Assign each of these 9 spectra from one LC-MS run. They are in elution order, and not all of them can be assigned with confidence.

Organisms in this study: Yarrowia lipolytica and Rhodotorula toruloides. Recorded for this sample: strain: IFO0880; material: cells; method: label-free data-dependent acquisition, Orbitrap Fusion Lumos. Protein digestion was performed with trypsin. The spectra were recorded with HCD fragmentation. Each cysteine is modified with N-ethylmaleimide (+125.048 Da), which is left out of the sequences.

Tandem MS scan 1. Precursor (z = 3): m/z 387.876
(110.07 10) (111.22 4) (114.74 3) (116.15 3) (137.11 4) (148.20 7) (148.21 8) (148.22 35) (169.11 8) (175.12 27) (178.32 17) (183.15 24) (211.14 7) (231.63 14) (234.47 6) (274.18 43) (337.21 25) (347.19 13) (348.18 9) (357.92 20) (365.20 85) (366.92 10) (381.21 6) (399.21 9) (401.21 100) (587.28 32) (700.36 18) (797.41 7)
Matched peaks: 175.12 is y1; 401.21 is y3; 587.28 is y5; 700.36 is y6; 797.41 is y7; 399.21 is y7^2; 365.20 is b3; 231.63 is b4^2; 381.21 is b7^2; 347.19 is b3-H2O; 348.18 is b3-NH3; 337.21 is a3; 183.15 is internal PL-CO; 211.14 is internal PL; 110.07 is imm H
Ranked matches:
* RAHPLADPER - very likely, 85%
Theoretical neutral mass: 1160.6051 Da | Bond coverage: 5 of 9 | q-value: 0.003

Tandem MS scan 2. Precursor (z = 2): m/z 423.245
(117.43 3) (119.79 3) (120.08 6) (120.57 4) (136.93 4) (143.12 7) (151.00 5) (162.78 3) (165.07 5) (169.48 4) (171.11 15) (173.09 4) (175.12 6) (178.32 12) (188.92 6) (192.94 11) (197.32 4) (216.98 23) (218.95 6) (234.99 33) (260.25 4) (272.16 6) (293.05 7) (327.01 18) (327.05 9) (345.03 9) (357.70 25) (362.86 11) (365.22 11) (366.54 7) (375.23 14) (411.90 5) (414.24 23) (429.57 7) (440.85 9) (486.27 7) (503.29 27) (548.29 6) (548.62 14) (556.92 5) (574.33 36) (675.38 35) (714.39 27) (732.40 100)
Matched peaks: 175.12 is y1; 375.23 is y3; 503.29 is y4; 574.33 is y5; 675.38 is y6; 732.40 is y7; 171.11 is b2; 272.16 is b3; 486.27 is y4-NH3; 714.39 is y7-H2O; 357.70 is y7-H2O^2; 143.12 is a2; 414.24 is precursor-H2O^2; 173.09 is internal TA
Ranked matches:
* IGTAQTVR - near certain, 98%
Theoretical neutral mass: 844.4767 Da | Bond coverage: 6 of 7 | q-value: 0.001

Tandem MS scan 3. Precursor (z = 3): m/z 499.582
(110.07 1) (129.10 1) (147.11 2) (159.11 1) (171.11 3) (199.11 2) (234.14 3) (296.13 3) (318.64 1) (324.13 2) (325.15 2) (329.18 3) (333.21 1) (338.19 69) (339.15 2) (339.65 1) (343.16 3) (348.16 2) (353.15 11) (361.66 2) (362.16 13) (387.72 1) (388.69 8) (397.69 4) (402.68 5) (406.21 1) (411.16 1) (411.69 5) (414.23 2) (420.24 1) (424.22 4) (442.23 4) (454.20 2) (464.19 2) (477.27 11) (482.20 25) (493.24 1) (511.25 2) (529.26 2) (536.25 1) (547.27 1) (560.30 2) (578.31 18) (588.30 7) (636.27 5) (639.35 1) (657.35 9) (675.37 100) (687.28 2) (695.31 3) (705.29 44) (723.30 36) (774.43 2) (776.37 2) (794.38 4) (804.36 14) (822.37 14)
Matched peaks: nothing assigned
Ranked matches: none found

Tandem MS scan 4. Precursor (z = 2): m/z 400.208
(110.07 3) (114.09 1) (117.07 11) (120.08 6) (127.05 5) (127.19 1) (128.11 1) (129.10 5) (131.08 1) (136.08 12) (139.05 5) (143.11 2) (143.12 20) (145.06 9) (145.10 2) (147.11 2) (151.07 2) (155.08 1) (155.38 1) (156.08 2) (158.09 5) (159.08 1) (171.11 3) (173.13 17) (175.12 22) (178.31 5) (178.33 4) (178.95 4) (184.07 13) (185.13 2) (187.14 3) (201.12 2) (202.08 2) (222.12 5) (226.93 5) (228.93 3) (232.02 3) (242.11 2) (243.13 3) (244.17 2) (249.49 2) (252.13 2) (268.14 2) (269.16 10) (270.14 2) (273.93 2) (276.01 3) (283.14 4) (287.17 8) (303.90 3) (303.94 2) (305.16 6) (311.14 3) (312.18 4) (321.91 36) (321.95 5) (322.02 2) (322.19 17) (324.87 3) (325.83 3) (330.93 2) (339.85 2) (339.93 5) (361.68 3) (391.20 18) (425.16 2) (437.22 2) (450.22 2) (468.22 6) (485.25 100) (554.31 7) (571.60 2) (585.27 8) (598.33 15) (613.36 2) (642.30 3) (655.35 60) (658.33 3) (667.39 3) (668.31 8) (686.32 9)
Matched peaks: 175.12 is y1; 322.19 is y2; 485.25 is y3; 598.33 is y4; 655.35 is y5; 145.06 is b2; 202.08 is b3; 158.09 is y1-NH3; 305.16 is y2-NH3; 468.22 is y3-NH3; 127.05 is b2-H2O; 184.07 is b3-H2O; 117.07 is a2; 391.20 is precursor-H2O^2; 143.12 is internal GI-CO; 171.11 is internal GI; 283.14 is internal YF-CO; 311.14 is internal YF; 120.08 is imm F; 136.08 is imm Y
Ranked matches:
* GSGIYFR - likely, 80%

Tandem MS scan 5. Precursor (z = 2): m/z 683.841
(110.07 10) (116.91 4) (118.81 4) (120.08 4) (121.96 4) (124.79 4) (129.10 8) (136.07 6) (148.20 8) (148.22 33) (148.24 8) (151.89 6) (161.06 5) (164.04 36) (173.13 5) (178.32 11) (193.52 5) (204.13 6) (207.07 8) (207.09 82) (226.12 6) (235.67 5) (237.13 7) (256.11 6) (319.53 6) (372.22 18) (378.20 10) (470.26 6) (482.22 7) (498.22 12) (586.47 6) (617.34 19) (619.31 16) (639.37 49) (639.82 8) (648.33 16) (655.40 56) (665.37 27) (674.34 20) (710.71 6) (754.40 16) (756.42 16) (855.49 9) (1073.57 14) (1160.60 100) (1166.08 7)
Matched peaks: nothing assigned
Ranked matches: no confident match

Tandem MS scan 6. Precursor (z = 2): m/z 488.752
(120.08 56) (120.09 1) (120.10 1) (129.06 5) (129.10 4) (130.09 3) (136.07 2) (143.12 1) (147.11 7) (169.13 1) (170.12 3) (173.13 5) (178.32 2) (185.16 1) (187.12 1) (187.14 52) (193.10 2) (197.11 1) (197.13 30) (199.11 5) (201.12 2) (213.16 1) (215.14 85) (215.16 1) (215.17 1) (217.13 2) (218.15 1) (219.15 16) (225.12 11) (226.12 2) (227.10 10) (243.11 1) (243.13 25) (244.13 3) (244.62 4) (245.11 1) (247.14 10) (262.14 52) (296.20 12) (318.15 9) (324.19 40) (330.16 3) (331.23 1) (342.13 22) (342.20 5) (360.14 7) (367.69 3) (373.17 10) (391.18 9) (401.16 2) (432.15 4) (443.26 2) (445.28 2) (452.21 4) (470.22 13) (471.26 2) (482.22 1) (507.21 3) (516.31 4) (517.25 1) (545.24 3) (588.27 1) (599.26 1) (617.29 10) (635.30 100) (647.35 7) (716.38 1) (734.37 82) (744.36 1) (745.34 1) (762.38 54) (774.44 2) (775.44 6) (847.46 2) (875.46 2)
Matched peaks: 147.11 is y1; 262.14 is y2; 391.18 is y3; 244.62 is y4^2; 635.30 is y5; 318.15 is y5^2; 734.37 is y6; 367.69 is y6^2; 847.46 is y7; 243.13 is b2; 342.20 is b3; 129.10 is y1-H2O; 130.09 is y1-NH3; 244.13 is y2-H2O; 245.11 is y2-NH3; 373.17 is y3-H2O; 470.22 is y4-H2O; 617.29 is y5-H2O; 225.12 is b2-H2O; 324.19 is b3-H2O; 471.26 is b4-H2O; 215.14 is a2; 185.16 is internal IV-CO; 199.11 is internal PE-CO; 213.16 is internal IV; 219.15 is internal VF-CO; 227.10 is internal PE; 247.14 is internal VF; 342.13 is internal PED; 120.08 is imm F
Ranked matches:
* EIVFPEDK - very likely, 95%
Theoretical neutral mass: 975.4913 Da | Bond coverage: 7 of 7 | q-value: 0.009
Probable second peptide in the scan: TIDMANIAK/2 at m/z 488.76, with 218.15 is y2; 330.16 is b3; 331.23 is y3; 516.31 is y5; 647.35 is y6; 762.38 is y7; 875.46 is y8

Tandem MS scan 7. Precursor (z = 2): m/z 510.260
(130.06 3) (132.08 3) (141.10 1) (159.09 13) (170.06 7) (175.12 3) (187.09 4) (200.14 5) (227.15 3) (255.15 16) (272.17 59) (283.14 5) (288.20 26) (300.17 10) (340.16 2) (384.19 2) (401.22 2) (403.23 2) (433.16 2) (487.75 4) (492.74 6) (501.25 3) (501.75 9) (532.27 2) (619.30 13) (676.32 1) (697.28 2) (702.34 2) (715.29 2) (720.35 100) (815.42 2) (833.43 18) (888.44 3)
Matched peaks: 175.12 is y1; 288.20 is y2; 403.23 is y3; 532.27 is y4; 619.30 is y5; 720.35 is y6; 833.43 is y7; 300.17 is b2; 401.22 is b3; 702.34 is y6-H2O; 815.42 is y7-H2O; 272.17 is a2; 501.25 is precursor-H2O^2; 501.75 is precursor-NH3^2; 433.16 is internal TSED; 159.09 is imm W
Ranked matches:
* WITSEDIR - near certain, 99%
Theoretical neutral mass: 1018.5084 Da | Bond coverage: 7 of 7 | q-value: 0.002

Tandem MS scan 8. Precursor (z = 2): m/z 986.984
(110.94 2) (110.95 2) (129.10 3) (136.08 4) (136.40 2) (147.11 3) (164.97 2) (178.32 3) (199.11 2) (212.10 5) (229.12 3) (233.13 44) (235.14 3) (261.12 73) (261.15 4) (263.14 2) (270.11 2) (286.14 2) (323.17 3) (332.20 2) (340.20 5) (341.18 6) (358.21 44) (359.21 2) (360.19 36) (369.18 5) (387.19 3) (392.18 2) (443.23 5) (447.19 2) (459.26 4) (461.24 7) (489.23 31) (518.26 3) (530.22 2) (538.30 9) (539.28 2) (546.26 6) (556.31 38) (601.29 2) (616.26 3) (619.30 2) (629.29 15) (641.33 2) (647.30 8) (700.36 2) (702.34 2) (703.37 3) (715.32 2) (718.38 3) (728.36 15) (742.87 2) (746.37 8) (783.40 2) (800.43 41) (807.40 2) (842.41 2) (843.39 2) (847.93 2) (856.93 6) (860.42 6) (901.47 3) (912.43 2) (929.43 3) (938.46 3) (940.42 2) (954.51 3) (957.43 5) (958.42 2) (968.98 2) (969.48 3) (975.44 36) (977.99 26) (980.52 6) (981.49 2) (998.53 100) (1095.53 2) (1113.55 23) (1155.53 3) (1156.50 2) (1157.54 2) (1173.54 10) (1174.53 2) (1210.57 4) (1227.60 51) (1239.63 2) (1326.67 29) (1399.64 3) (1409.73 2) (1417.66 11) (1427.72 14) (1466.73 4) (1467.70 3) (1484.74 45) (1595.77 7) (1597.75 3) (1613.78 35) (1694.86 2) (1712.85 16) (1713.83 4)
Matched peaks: nothing assigned
Ranked matches: unidentified

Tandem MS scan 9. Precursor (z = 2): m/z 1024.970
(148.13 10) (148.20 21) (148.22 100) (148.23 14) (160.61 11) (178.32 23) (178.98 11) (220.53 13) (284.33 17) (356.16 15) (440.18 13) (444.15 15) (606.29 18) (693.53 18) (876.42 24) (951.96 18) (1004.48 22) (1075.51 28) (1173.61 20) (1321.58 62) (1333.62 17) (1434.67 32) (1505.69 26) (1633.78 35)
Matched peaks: nothing assigned
Ranked matches: unassigned